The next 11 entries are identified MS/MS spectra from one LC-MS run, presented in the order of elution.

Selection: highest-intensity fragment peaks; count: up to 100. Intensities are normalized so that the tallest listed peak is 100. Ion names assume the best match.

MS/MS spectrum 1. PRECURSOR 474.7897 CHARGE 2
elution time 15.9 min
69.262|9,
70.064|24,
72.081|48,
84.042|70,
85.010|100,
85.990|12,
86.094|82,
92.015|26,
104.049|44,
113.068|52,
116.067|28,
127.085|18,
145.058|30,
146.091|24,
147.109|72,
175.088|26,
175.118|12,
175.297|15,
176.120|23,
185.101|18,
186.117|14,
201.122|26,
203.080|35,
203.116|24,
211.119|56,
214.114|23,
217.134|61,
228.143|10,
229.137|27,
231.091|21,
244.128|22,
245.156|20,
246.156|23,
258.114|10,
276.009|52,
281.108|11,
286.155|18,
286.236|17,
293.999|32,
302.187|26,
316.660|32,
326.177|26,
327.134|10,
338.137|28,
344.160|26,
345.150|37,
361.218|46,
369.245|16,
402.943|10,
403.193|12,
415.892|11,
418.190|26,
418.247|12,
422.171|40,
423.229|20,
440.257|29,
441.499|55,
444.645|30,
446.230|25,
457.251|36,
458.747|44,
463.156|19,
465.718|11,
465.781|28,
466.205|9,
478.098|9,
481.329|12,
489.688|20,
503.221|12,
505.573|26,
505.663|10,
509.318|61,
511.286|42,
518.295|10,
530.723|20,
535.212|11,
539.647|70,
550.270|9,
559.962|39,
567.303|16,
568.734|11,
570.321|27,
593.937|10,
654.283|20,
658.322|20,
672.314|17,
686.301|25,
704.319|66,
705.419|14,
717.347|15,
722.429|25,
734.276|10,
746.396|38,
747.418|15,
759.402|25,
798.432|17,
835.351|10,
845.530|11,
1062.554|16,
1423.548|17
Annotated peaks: 86.09 -> L/I immonium | 509.32 -> b(5) | 211.12 -> b(2)-NH3 | 361.22 -> y(7)++ | 511.29 -> y(5) | 440.26 -> y(4) | 465.78 -> prec-H2O++ | 326.18 -> y(3)-NH3 | 70.06 -> P immonium | 246.16 -> y(2) | 423.23 -> y(4)-NH3 | 175.12 -> y(1) | 228.14 -> b(2)
Peptide: ARPLAPPAR
Confidence: fairly high

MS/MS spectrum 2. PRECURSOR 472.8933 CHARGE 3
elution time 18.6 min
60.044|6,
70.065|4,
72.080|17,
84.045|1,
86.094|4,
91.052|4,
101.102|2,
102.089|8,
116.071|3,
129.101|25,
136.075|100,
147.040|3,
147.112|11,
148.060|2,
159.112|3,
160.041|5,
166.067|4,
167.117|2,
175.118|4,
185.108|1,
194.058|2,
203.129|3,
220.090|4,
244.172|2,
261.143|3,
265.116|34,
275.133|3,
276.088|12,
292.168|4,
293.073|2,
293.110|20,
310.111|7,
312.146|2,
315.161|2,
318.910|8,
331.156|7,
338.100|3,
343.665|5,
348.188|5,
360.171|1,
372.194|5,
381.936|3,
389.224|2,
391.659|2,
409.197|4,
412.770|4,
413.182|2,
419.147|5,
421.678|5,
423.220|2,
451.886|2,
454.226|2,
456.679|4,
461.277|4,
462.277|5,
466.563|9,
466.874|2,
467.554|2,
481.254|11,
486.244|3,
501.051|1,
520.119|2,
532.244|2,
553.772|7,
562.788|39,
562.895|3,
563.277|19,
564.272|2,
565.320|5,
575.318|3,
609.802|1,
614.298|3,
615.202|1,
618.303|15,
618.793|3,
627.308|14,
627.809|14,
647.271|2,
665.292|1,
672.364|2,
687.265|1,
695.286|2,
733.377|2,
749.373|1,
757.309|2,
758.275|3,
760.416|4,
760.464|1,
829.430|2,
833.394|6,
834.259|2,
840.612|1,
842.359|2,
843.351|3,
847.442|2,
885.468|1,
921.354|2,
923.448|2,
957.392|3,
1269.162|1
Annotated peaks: 136.08 -> Y immonium | 562.79 -> y(9)++ | 265.12 -> a(2) | 293.11 -> b(2) | 618.30 -> y(10)-H2O++ | 627.81 -> y(10)++ 13C | 627.31 -> y(10)++ | 147.11 -> y(1) | 481.25 -> y(8)++ | 331.16 -> y(3)-NH3 | 553.77 -> y(9)-H2O++ | 833.39 -> y(7) | 60.04 -> S immonium | 421.68 -> b(6)++ | 348.19 -> y(3) | 461.28 -> y(4) | 86.09 -> L/I immonium | 292.17 -> YK internal | 575.32 -> y(5) | 618.79 -> y(10)-NH3++ | 842.36 -> b(6) | 84.05 -> E-H2O immonium
Peptide: YEYKEENLSNK
Confidence: high

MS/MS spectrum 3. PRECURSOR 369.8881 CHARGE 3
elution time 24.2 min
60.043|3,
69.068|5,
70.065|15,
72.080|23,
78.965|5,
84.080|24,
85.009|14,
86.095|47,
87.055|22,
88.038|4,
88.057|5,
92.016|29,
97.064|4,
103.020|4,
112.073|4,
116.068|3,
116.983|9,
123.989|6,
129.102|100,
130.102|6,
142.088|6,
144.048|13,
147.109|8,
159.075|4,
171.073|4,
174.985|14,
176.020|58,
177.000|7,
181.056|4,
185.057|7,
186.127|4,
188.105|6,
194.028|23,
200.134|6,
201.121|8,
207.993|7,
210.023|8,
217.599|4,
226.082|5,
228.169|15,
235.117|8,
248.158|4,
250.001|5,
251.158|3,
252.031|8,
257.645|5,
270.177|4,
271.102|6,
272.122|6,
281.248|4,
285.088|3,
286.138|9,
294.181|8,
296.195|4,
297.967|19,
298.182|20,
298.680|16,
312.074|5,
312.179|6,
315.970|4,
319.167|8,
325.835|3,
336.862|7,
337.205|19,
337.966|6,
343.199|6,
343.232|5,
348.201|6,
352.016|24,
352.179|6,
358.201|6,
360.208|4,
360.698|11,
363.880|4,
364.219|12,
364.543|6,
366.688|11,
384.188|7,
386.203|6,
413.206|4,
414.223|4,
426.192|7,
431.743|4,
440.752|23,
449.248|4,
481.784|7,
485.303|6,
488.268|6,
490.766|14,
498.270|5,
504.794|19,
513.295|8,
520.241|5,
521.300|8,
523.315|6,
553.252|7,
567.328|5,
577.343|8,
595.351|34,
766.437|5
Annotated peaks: 129.10 -> y(1)-H2O | 86.10 -> L/I immonium | 595.35 -> y(5) | 84.08 -> K-NH3 immonium | 72.08 -> V immonium | 440.75 -> y(8)++ | 298.18 -> y(5)++ | 504.79 -> y(9)++ | 70.07 -> P immonium | 228.17 -> b(2) | 364.22 -> prec-NH3+++ | 286.14 -> DGI internal | 513.30 -> b(5) | 577.34 -> y(5)-H2O | 336.86 -> y(9)+++ | 485.30 -> a(5) | 348.20 -> IPH internal | 343.20 -> b(3) | 343.23 -> y(3)-H2O | 248.16 -> y(2) | 363.88 -> prec-H2O+++ | 88.04 -> D immonium | 449.25 -> PHLT internal | 431.74 -> y(8)-H2O++
Peptide: VKDGIPHLTK
Confidence: fairly high

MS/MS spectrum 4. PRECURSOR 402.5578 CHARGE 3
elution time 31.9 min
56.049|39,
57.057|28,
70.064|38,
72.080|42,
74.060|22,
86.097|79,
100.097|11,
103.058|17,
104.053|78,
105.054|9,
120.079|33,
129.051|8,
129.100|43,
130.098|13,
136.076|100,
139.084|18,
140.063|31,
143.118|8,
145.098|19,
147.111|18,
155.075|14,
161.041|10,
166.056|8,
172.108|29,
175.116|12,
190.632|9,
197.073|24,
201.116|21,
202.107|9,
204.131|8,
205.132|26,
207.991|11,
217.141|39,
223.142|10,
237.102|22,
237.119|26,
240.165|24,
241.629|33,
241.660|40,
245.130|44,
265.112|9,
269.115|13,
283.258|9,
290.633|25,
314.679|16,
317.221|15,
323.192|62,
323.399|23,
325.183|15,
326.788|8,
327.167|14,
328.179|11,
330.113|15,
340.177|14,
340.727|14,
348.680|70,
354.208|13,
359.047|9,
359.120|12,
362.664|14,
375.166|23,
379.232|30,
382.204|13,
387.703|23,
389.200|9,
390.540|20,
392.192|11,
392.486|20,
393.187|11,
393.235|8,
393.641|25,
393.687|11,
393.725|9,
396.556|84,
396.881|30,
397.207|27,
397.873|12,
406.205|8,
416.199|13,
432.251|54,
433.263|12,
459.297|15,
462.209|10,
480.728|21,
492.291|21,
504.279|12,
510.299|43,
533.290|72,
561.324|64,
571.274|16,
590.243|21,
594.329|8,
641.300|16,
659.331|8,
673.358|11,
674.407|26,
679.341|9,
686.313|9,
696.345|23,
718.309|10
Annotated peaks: 136.08 -> Y immonium | 396.56 -> prec-H2O+++ | 86.10 -> L/I immonium | 533.29 -> y(5) | 348.68 -> y(6)++ | 432.25 -> y(4) | 129.10 -> y(1)-H2O | 510.30 -> b(6) | 70.06 -> P immonium | 396.88 -> prec-NH3+++ | 387.70 -> b(8)++ | 696.35 -> y(6) | 74.06 -> y(1)++ | 492.29 -> b(6)-H2O | 147.11 -> y(1) | 317.22 -> y(3) | 325.18 -> GPGL internal | 673.36 -> b(7) | 328.18 -> b(7)-H2O++ | 679.34 -> y(6)-NH3 | 204.13 -> y(2)
Peptide: GKGPGLYTDIGK
Confidence: fairly high

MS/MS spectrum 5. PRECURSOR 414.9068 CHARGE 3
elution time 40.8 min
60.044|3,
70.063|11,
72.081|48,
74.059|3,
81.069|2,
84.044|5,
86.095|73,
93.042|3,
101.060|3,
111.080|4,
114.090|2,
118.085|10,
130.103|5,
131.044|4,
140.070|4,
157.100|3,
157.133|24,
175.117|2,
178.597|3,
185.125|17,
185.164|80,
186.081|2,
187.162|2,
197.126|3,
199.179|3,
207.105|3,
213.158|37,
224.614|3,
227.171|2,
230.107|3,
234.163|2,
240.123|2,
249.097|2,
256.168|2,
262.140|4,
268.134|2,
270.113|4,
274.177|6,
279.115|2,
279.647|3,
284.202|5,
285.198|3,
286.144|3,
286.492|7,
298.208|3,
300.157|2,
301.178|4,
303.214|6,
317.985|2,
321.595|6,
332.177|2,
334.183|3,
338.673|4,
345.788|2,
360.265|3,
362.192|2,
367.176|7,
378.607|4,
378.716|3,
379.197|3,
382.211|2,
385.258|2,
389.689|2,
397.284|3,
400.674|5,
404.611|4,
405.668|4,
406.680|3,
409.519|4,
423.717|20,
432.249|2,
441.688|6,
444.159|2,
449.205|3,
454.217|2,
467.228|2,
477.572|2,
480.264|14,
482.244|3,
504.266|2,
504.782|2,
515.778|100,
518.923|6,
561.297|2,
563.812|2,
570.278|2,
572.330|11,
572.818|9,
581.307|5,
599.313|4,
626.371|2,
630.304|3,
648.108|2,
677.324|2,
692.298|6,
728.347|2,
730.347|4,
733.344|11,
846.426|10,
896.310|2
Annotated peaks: 515.78 -> y(9)++ | 185.16 -> a(2) | 86.10 -> L/I immonium | 72.08 -> V immonium | 213.16 -> b(2) | 423.72 -> y(7)++ | 480.26 -> y(8)++ | 572.33 -> y(10)++ | 733.34 -> y(6) | 846.43 -> y(7) | 367.18 -> y(6)++ | 303.21 -> y(2) | 284.20 -> b(3) | 84.04 -> E-H2O immonium | 338.67 -> y(5)++ | 397.28 -> b(4) | 563.81 -> y(10)-NH3++ | 561.30 -> y(4) | 432.25 -> y(3) | 175.12 -> y(1)
Peptide: VIAILGDEEKR
Confidence: high

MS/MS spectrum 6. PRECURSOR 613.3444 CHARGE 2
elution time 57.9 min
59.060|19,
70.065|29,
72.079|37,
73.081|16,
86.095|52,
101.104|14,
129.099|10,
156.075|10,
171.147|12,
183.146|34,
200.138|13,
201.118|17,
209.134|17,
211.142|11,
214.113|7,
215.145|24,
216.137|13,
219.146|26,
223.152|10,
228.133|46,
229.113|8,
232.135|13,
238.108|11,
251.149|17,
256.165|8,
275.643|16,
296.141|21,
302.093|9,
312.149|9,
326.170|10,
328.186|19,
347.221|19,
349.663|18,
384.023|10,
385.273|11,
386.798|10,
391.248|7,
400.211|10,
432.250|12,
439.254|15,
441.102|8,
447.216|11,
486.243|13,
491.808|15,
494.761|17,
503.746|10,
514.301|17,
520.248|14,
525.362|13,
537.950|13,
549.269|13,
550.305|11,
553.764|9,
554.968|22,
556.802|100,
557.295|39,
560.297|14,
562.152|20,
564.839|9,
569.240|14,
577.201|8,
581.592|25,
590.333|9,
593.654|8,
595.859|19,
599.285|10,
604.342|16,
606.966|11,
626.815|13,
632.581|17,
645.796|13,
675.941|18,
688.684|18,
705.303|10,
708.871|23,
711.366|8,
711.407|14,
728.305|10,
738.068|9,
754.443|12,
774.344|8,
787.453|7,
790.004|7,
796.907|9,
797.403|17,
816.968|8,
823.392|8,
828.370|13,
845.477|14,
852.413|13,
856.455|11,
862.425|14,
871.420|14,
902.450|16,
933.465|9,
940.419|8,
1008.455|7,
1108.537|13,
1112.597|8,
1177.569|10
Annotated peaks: 556.80 -> y(10)++ | 86.10 -> L/I immonium | 183.15 -> a(2) | 70.07 -> P immonium | 604.34 -> prec-H2O++ | 902.45 -> y(8) | 439.25 -> b(4) | 560.30 -> y(5) | 447.22 -> y(4) | 211.14 -> b(2) | 1112.60 -> y(10)
Peptide: IPLDLNINADK
Confidence: high

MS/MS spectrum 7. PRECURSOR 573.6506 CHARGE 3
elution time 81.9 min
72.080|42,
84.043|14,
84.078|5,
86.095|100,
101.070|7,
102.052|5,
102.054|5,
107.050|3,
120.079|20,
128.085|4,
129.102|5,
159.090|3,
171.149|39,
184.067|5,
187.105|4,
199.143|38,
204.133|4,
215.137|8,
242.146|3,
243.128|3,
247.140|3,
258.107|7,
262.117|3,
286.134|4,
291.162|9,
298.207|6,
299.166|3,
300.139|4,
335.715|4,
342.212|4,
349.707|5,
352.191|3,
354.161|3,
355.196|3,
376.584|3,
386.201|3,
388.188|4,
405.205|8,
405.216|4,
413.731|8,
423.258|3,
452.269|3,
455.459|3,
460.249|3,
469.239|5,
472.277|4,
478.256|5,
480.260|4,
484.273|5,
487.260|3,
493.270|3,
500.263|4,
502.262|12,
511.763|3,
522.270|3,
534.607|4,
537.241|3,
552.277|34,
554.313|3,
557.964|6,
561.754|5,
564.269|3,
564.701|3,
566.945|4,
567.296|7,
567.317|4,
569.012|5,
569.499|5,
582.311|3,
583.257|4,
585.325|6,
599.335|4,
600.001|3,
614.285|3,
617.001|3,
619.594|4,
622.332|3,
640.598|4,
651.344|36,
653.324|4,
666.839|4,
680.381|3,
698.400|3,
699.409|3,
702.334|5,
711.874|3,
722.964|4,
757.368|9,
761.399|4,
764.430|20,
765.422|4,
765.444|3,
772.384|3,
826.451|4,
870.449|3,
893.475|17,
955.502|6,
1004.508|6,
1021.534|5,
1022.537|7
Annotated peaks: 86.10 -> L/I immonium | 72.08 -> V immonium | 171.15 -> a(2) | 199.14 -> b(2) | 651.34 -> y(6) | 552.28 -> y(5) | 764.43 -> y(7) | 120.08 -> F immonium | 893.48 -> y(8) | 84.04 -> E-H2O immonium | 502.26 -> y(9)-H2O++ | 291.16 -> y(3) | 405.21 -> y(4) | 215.14 -> TL internal | 101.07 -> Q immonium | 258.11 -> QE internal | 1022.54 -> y(9) 13C | 585.33 -> b(6) | 1004.51 -> y(9)-NH3 | 298.21 -> b(3) | 955.50 -> b(9) | 1021.53 -> y(9) | 129.10 -> y(1)-H2O | 484.27 -> b(5) | 102.05 -> E immonium | 567.32 -> b(6)-H2O | 204.13 -> y(2) | 826.45 -> b(8) | 388.19 -> y(4)-NH3 | 187.11 -> y(2)-NH3 | 666.84 -> y(12)-H2O++ | 262.12 -> FN internal | 698.40 -> b(7) | 247.14 -> VF internal | 680.38 -> b(7)-H2O
Peptide: VVVADTLQEIVFNSGK
Confidence: high

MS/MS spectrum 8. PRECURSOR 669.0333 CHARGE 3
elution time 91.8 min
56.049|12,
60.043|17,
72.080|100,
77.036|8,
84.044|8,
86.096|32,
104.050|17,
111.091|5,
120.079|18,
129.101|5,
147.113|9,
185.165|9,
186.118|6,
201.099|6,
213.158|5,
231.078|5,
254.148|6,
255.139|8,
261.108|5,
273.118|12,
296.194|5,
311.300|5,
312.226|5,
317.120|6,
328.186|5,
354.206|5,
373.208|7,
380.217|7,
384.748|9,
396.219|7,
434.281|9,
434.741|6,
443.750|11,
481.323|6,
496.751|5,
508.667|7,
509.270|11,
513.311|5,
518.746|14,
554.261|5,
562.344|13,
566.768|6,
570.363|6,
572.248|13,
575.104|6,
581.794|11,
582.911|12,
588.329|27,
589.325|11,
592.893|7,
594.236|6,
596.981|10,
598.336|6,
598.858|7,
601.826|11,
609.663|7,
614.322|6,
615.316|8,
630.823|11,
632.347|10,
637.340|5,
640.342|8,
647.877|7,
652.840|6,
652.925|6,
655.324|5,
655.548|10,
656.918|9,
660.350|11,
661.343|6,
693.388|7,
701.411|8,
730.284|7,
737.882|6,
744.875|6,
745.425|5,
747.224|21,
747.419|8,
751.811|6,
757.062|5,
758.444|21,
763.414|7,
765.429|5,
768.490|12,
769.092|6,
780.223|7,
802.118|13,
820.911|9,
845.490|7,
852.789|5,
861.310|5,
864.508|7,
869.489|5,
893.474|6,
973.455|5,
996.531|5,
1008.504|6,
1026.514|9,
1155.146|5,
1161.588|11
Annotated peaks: 72.08 -> V immonium | 86.10 -> L/I immonium | 588.33 -> y(6) | 758.44 -> y(8) | 120.08 -> F immonium | 60.04 -> S immonium | 104.05 -> M immonium | 273.12 -> ASN internal | 630.82 -> y(13)++ | 509.27 -> y(10)++ | 1161.59 -> y(12) | 443.75 -> y(9)++ | 632.35 -> b(6) | 147.11 -> y(1) | 615.32 -> b(6)-NH3 | 701.41 -> y(7) | 84.04 -> E-H2O immonium | 434.74 -> y(9)-H2O++ | 614.32 -> b(6)-H2O | 312.23 -> VLV internal | 745.43 -> b(7) | 129.10 -> y(1)-H2O | 869.49 -> y(9)-NH3 | 513.31 -> y(5)-H2O
Peptide: LFASNVLVSGMQGLGAEIAK
Confidence: fairly high

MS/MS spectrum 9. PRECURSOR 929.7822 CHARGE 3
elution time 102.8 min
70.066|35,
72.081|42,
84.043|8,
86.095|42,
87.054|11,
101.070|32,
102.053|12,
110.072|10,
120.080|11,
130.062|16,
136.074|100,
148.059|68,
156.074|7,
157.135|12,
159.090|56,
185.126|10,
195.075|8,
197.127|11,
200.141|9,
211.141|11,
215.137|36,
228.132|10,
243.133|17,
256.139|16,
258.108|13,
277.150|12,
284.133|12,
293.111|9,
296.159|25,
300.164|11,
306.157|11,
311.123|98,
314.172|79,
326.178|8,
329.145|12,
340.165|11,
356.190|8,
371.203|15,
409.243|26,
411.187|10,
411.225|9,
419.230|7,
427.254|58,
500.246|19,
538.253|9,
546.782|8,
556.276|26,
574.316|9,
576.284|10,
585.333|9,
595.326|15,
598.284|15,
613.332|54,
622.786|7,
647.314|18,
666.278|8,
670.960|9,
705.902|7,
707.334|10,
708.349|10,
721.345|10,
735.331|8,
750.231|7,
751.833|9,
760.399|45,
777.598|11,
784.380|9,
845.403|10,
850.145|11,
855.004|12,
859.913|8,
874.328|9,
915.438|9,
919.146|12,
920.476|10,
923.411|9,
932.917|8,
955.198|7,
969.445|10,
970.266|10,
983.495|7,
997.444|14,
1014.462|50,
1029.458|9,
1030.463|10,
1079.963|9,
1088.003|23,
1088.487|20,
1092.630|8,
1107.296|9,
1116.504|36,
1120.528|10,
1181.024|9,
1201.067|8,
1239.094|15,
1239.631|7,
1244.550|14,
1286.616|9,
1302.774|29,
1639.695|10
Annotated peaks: 136.07 -> Y immonium | 311.12 -> y(2) | 314.17 -> b(3) | 148.06 -> y(1) | 427.25 -> b(4) | 159.09 -> W immonium | 613.33 -> b(5) | 1014.46 -> y(17)++ | 760.40 -> b(6) | 86.10 -> L/I immonium | 72.08 -> V immonium | 1116.50 -> y(9) | 215.14 -> a(2) | 70.07 -> P immonium | 101.07 -> Q immonium | 409.24 -> b(4)-H2O | 296.16 -> b(3)-H2O | 1088.00 -> y(18)++ | 243.13 -> b(2) | 1239.09 -> b(21)++ | 595.33 -> b(5)-H2O | 598.28 -> PEGTVN internal | 1244.55 -> y(10) | 157.14 -> IA-CO internal | 102.05 -> a(1) | 120.08 -> F immonium | 306.16 -> AHP internal | 87.05 -> N immonium | 185.13 -> IA internal | 707.33 -> y(5) | 110.07 -> H immonium | 915.44 -> y(7) | 1181.02 -> y(19)++ | 293.11 -> y(2)-H2O | 84.04 -> E-H2O immonium | 622.79 -> y(10)++
Peptide: EIALWFPEGTVNWQSNAHPWIYE
Confidence: high

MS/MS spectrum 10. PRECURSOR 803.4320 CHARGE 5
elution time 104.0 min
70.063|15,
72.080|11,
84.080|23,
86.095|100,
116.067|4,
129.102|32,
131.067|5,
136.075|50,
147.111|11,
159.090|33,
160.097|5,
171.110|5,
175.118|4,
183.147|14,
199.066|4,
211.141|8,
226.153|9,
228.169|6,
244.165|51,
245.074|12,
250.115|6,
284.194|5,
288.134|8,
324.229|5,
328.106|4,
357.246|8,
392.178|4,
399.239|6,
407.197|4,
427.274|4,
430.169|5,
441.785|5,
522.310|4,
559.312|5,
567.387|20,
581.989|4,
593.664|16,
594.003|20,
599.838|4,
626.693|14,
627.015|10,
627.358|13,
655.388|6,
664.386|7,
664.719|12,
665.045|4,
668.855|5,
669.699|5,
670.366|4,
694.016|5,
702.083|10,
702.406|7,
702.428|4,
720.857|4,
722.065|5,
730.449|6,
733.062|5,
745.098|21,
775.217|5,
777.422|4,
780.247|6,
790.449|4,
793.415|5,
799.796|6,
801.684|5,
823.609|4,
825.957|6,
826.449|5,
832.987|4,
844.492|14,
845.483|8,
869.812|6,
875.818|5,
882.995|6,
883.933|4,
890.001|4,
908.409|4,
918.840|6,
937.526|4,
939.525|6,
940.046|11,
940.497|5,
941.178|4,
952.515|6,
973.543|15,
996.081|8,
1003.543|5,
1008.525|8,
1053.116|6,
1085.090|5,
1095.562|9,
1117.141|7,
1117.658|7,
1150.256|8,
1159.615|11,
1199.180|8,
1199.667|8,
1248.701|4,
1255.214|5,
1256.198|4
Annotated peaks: 86.10 -> L/I immonium | 244.17 -> y(2) | 136.08 -> Y immonium | 159.09 -> W immonium | 129.10 -> y(1)-H2O | 84.08 -> K-NH3 immonium | 745.10 -> b(20)+++ | 567.39 -> y(5) | 594.00 -> b(16)+++ 13C | 593.66 -> b(16)+++ | 70.06 -> P immonium | 973.54 -> y(8) | 844.49 -> y(7) | 626.69 -> b(17)+++ | 664.72 -> b(18)+++ 13C | 1159.62 -> y(9) | 147.11 -> y(1) | 72.08 -> V immonium | 702.08 -> b(19)+++ | 226.15 -> y(2)-H2O | 357.25 -> y(3) | 211.14 -> b(2)-NH3 | 288.13 -> TW internal | 996.08 -> b(18)++ | 1117.14 -> b(20)++ | 664.39 -> b(18)+++ | 939.53 -> b(17)++ | 825.96 -> b(15)++ | 228.17 -> b(2) | 730.45 -> y(6) | 1255.21 -> b(22)++ | 284.19 -> y(5)++ | 324.23 -> PIL internal | 430.17 -> WEN internal | 890.00 -> b(16)++
Peptide: KVPVLVHHDKPLAESQVILEYIDETWENYPILPK
Confidence: fairly high

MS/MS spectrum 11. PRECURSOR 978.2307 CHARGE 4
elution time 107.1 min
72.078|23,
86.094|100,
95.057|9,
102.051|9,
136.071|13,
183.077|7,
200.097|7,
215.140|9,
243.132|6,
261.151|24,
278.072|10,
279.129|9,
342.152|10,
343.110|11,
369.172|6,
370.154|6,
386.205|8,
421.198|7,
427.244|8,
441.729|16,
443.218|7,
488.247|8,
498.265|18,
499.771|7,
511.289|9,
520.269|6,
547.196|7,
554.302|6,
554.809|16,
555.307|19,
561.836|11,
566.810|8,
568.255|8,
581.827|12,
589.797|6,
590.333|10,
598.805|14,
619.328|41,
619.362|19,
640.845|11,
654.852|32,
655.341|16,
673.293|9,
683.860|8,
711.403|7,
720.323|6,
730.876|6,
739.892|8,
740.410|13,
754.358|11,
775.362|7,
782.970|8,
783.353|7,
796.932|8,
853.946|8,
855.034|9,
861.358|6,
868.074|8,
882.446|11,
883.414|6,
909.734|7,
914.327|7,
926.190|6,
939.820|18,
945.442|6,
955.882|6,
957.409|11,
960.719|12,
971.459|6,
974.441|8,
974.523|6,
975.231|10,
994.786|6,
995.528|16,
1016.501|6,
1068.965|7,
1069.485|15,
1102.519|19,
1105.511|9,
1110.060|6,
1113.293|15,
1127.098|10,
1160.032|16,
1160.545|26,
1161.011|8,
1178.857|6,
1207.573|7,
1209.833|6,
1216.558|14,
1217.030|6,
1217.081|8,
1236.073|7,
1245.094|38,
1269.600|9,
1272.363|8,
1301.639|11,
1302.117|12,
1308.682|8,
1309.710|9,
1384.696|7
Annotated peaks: 86.09 -> L/I immonium | 619.33 -> b(11)++ | 1245.09 -> y(22)++ | 654.85 -> b(12)++ | 261.15 -> y(2) | 72.08 -> V immonium | 555.31 -> b(10)++ 13C | 1102.52 -> y(19)++ | 498.27 -> b(9)++ | 1160.03 -> y(20)++ | 995.53 -> b(9) | 441.73 -> b(8)++ | 554.81 -> b(10)++ | 1069.49 -> y(9) | 1216.56 -> y(21)++ | 882.45 -> b(8) | 1301.64 -> y(23)++ | 342.15 -> GHF internal | 511.29 -> y(4) | 1269.60 -> y(11) | 215.14 -> LT internal | 1308.68 -> b(12) | 868.07 -> y(23)+++ | 739.89 -> b(14)++ | 853.95 -> b(16)++ | 711.40 -> b(13)++ | 1207.57 -> y(21)-H2O++ | 1236.07 -> y(22)-H2O++ | 243.13 -> LE internal | 883.41 -> y(7) | 971.46 -> y(17)++ | 554.30 -> b(5)
Peptide: IGHFVEAQILEAIGIDYVDESEVLTVADEENHINK
Confidence: fairly high

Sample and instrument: Biological source: Morus alba. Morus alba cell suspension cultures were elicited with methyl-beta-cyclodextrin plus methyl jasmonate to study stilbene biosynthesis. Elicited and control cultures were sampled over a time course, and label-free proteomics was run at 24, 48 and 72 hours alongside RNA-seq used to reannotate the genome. Sample details: material: suspension culture cells; extract: total protein, phenol extraction, tryptic digest. The digesting enzyme was trypsin. Recorded with CID fragmentation (instrument: 6550 iFunnel Q-TOF LC/MS).